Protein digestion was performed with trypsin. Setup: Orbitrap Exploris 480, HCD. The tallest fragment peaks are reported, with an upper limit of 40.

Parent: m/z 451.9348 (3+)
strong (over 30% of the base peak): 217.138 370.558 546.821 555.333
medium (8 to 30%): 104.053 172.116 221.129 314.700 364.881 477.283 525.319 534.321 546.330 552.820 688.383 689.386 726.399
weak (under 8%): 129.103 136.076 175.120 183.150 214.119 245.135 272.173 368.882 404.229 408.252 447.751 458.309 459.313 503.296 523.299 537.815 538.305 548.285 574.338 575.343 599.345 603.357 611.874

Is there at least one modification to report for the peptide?
Negative.

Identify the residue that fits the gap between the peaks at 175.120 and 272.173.
The residue matching the gap of 97.053 is proline (P), residue mass 97.053.

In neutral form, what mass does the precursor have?
Evaluating 3 × (m/z − 1.00728) gives 1352.783 Da.

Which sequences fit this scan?
MIPLRDSIRPR (confidence 99%)

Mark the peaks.
175.120 [y1] | 272.173 [y2] | 314.700 [y5++] | 555.333 [y9++] | 370.558 [y9+++] | 611.874 [y10++] | 408.252 [y10+++] | 245.135 [b2] | 726.399 [b6] | 546.330 [y9-H2O++] | 546.821 [y9-NH3++] | 603.357 [y10-NH3++] | 217.138 [a2] | 104.053 [Imm-M]